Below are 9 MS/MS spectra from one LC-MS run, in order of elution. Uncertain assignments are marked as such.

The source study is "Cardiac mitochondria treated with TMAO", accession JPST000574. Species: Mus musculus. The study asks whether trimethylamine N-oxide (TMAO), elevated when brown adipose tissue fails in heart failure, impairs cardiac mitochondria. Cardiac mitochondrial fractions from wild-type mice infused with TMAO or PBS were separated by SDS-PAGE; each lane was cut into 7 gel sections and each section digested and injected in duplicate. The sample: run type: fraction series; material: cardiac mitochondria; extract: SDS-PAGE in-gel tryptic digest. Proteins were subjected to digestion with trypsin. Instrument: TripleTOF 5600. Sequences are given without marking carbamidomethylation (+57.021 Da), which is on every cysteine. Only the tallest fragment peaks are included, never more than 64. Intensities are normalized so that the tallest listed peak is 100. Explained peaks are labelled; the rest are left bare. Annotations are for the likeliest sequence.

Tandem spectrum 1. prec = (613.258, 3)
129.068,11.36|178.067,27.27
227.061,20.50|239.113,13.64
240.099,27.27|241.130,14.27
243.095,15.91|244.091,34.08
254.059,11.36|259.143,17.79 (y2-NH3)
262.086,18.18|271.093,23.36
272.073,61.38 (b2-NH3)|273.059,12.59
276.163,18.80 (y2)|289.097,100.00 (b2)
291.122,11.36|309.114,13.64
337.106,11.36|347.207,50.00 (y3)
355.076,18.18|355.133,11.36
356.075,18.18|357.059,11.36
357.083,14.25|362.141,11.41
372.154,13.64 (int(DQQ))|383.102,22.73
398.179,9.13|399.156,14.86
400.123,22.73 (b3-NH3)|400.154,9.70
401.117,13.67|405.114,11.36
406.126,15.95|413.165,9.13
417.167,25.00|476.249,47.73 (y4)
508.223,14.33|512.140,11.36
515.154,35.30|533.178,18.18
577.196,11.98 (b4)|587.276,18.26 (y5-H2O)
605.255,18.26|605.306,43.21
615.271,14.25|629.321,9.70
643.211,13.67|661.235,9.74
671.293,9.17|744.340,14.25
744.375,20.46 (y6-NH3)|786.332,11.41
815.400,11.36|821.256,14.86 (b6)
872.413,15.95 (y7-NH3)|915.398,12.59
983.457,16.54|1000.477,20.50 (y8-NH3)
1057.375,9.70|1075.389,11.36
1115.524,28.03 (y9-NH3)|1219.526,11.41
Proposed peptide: CQQCEDQQREEATR, probability 90%
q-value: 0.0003
Observed mass: 1836.752 Da

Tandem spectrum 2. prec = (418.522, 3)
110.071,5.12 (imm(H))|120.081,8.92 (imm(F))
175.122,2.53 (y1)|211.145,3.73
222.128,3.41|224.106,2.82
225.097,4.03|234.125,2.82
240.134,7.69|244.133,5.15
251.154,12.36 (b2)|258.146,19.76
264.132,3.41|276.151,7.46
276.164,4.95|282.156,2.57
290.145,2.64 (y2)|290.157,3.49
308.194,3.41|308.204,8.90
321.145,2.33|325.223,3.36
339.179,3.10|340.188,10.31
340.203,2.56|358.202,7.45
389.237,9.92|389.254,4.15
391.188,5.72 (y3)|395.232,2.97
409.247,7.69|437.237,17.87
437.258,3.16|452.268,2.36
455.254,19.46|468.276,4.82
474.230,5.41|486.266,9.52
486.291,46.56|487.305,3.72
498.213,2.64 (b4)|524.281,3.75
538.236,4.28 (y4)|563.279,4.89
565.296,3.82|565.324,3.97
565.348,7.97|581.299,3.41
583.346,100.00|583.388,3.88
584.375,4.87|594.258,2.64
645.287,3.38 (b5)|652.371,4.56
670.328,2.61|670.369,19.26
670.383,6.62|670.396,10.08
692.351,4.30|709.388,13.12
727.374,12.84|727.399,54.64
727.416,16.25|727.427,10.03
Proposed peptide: IHSCFAM[+15.9949]TDR, probability 90%
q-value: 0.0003
Observed mass: 1252.544 Da

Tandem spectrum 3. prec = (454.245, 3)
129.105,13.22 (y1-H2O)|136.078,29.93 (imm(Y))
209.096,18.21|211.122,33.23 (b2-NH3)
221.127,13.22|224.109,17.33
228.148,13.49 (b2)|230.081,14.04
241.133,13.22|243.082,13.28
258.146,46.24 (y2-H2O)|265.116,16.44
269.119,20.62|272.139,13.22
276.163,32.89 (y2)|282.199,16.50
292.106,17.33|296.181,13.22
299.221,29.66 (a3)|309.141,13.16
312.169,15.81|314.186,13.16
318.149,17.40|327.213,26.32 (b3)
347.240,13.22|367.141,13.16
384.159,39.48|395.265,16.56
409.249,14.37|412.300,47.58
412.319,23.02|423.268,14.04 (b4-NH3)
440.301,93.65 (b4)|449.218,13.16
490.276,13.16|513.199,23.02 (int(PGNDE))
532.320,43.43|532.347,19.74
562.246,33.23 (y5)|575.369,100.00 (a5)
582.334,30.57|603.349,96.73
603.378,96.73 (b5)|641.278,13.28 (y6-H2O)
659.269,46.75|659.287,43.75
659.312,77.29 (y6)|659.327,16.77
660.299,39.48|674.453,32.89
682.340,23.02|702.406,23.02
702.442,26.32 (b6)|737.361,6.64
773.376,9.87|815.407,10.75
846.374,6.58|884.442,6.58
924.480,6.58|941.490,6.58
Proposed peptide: RAVLYVPGNDEK, probability 90%
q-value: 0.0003
Observed mass: 1359.713 Da

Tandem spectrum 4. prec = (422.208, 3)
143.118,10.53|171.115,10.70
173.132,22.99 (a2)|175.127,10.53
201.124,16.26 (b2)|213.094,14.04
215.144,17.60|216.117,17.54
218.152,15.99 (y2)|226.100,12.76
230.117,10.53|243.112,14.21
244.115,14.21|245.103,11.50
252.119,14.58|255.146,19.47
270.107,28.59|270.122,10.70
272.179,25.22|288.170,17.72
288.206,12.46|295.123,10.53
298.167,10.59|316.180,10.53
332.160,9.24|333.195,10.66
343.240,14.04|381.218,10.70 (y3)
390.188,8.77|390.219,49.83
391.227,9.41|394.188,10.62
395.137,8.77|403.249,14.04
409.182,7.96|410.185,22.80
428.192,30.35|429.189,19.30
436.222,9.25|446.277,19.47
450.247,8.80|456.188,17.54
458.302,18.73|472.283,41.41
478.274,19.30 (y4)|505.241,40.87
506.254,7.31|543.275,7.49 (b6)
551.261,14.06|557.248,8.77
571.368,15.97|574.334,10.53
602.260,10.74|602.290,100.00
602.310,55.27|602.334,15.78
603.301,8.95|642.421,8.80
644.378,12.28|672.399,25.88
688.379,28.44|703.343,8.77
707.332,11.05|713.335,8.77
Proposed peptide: VTGADVPM[+15.9949]PYAK, probability 90%
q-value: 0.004
Observed mass: 1263.602 Da

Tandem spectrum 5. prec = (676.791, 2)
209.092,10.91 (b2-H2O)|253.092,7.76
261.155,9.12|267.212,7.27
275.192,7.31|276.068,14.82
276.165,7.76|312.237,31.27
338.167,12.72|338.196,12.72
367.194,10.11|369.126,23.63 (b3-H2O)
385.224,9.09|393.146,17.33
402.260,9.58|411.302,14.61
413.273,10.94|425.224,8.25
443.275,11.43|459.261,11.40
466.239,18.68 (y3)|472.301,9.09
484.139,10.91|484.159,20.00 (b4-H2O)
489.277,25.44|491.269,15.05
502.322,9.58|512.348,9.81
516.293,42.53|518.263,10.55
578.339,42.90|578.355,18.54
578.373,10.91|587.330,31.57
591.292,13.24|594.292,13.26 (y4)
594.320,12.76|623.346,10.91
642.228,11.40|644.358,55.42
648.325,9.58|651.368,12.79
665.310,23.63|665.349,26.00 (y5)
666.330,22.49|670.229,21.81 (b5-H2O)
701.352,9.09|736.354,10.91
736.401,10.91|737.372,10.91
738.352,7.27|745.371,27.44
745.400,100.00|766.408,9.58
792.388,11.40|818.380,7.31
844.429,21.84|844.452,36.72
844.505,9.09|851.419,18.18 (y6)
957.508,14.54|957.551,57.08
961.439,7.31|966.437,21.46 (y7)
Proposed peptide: EPCDWAQQYR, probability 99%
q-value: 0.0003
Observed mass: 1351.567 Da

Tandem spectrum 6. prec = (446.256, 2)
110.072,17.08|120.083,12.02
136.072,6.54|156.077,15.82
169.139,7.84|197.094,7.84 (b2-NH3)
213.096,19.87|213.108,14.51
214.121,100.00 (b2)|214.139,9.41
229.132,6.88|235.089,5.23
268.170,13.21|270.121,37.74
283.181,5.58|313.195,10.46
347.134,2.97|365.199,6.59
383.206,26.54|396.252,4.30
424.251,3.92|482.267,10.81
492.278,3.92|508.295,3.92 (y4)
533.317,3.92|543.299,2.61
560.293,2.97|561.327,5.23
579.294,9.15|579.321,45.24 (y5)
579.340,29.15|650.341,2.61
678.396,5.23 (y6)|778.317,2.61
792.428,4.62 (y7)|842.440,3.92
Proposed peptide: VNVAGIYR, probability 99%
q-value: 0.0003
Observed mass: 890.497 Da

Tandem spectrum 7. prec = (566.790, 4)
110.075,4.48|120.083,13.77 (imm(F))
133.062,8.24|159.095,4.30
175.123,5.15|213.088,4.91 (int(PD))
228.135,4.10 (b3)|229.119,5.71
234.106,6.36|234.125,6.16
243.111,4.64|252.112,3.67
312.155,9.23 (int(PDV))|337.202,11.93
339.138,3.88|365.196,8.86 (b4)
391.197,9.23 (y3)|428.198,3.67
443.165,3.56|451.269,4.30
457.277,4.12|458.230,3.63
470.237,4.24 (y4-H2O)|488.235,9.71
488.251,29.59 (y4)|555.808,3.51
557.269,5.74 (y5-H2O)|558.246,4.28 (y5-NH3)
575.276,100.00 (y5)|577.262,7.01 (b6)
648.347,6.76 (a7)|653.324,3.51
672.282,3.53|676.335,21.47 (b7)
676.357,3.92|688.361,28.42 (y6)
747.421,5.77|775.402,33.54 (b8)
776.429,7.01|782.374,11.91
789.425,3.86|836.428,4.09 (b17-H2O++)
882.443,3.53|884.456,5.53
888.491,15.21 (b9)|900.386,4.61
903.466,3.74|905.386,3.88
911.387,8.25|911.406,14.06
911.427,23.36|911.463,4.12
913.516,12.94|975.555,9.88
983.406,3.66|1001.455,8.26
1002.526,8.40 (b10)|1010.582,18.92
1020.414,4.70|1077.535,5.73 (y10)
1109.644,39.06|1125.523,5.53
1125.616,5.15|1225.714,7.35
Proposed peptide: VAGHPDVVINNAAGNFISPSER, probability 99%
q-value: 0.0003
Observed mass: 2263.131 Da

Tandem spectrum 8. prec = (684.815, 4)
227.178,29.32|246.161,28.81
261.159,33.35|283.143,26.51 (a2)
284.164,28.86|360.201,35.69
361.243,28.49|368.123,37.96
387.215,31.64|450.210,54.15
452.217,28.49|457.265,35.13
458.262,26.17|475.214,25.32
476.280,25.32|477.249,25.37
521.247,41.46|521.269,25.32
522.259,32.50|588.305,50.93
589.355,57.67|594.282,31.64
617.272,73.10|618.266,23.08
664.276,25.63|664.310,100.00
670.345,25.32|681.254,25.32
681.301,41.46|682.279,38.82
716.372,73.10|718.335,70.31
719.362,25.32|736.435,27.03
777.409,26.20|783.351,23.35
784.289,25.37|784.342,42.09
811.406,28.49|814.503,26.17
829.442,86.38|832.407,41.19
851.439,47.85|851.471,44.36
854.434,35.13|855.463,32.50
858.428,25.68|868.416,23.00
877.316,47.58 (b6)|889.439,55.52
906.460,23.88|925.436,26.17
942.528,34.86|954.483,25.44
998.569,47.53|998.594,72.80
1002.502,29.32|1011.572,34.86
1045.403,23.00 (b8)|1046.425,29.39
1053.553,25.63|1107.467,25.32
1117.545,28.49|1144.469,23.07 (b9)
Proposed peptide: YFYDQCPAVAGYGPIEQLPDYNR, probability 60%
Observed mass: 2735.231 Da

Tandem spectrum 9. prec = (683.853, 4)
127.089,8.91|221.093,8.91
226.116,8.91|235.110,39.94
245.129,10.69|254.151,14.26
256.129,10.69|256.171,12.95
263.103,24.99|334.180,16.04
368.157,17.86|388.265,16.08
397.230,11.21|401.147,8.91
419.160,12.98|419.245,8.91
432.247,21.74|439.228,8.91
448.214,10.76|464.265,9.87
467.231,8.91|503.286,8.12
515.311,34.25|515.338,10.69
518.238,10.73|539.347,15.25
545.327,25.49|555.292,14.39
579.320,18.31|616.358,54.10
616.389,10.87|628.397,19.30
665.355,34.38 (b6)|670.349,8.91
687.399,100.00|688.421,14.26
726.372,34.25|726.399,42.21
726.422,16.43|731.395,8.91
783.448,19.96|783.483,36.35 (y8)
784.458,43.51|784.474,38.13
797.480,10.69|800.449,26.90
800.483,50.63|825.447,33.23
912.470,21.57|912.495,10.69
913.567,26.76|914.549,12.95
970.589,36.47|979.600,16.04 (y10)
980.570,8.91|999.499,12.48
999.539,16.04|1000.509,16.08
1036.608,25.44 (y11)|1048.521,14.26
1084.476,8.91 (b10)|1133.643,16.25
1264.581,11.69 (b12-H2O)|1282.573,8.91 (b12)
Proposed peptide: VVGYFVSGCDPTIMGIGPVPAINGALK, probability 60%
Observed mass: 2731.383 Da